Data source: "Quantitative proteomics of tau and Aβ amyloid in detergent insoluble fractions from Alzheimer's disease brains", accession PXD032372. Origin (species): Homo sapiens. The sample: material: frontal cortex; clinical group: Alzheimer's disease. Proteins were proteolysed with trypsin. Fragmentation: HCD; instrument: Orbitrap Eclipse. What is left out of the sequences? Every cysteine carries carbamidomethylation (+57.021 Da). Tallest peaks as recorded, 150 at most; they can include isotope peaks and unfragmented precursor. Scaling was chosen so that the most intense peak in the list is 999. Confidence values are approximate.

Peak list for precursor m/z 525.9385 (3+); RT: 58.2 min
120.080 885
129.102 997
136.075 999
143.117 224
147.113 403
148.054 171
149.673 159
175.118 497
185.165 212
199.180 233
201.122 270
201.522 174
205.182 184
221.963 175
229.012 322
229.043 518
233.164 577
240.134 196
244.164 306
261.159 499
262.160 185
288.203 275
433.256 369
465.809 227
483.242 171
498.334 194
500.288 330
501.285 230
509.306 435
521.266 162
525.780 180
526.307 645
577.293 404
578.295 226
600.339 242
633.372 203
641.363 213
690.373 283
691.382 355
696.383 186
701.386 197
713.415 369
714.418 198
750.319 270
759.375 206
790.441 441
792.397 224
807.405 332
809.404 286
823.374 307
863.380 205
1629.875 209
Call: KGDVVTILEACENK
Assignment confidence: fairly high, 90%
PTMs: only the fixed ones
Precursor mass error: -2.4 ppm
Explained intensity: 22%
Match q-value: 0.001
Species: Homo sapiens
Observed mass: 1574.794 Da
Order not shown by the fragments: G2-T6, E9-E12
Fragment annotation: 129.102 = y1-H2O+; 261.159 = y2+; 147.113 = y1+; 713.415 = b7+; 750.319 = y6+; 600.339 = b6+; 863.380 = y7+; 714.418 = b7+ M+1; 696.383 = b7-NH3+; 262.160 = y2+ M+1; 483.242 = y13+++